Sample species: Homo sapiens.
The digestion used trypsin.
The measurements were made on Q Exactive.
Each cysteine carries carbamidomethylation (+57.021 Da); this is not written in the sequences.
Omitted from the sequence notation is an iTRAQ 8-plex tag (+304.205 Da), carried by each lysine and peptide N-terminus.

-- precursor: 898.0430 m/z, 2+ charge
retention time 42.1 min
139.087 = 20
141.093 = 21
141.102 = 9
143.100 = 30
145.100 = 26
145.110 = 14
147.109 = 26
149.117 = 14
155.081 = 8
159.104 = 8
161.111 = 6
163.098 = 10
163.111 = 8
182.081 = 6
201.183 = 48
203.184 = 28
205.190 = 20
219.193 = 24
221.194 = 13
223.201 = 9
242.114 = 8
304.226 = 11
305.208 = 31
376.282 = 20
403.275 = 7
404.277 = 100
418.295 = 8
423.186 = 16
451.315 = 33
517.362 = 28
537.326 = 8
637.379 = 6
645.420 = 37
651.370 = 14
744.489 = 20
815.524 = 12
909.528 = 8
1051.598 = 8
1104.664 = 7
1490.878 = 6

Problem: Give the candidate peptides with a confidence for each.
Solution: VIQVAAGSSNLK
Confidence: 99%
Competing matches: none found

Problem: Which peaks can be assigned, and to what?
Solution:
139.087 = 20 unknown
141.093 = 21 unknown
141.102 = 9 unknown
143.100 = 30 unknown
145.100 = 26 unknown
145.110 = 14 unknown
147.109 = 26 unknown
149.117 = 14 unknown
155.081 = 8 unknown
159.104 = 8 unknown
161.111 = 6 unknown
163.098 = 10 unknown
163.111 = 8 unknown
182.081 = 6 unknown
201.183 = 48 unknown
203.184 = 28 unknown
205.190 = 20 unknown
219.193 = 24 unknown
221.194 = 13 unknown
223.201 = 9 unknown
242.114 = 8 unknown
304.226 = 11 unknown
305.208 = 31 whole tag
376.282 = 20 a1
403.275 = 7 unknown
404.277 = 100 b1
418.295 = 8 unknown
423.186 = 16 unknown
451.315 = 33 y1
517.362 = 28 b2
537.326 = 8 unknown
637.379 = 6 unknown
645.420 = 37 b3
651.370 = 14 unknown
744.489 = 20 b4
815.524 = 12 b5
909.528 = 8 y6
1051.598 = 8 y8
1104.664 = 7 unknown
1490.878 = 6 unknown

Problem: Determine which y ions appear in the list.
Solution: y1, y6 and y8.

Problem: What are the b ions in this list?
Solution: b1, b2, b3, b4 and b5.

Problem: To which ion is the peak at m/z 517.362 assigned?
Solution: The ion b2 accounts for m/z 517.362: the first 2 residues (VI), charge 1+.

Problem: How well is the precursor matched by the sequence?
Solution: We calculate m/z 898.0485, so the error is -6.1 ppm.